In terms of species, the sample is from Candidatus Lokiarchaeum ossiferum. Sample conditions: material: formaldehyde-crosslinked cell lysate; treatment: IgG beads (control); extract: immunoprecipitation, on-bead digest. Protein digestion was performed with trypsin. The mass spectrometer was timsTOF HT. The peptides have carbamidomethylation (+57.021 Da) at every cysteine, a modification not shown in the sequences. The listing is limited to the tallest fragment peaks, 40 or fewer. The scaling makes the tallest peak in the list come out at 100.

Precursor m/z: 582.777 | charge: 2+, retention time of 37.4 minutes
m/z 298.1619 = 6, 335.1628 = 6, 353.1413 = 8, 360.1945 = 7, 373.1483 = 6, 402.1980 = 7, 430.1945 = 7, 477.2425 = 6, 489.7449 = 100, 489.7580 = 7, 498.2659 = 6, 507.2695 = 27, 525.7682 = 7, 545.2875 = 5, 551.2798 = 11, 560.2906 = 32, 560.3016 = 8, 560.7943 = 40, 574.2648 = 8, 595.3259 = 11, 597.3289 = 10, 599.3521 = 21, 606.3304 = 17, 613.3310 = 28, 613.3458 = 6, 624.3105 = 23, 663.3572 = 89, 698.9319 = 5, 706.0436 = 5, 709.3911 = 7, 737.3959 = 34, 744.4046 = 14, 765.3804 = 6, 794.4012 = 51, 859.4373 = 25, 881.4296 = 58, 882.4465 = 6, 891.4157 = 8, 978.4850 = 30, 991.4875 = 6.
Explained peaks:
- 360.19: y3 +ANR
- 507.27: y4 +F
- 606.33: y5 +V
- 663.36: y6 +G
- 794.40: y7 +M
- 881.43: y8 +S
- 978.49: y9 +P
- 489.74: y9(2+)
- 353.14: b4-H2O
- 574.26: prec-NH3(2+)
Proposed sequence: DAPSMGVFANR (0.99)
Molecular formula: C49H77N15O16S
Explained intensity: 52%
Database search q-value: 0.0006
Protein: TsaA-like domain-containing protein (NEF87_002522, A0ABY6HV55)
Residues: 74-84
Neutral mass: 1163.539 Da
Residues whose order the peaks leave open: D1-A2, A9-R11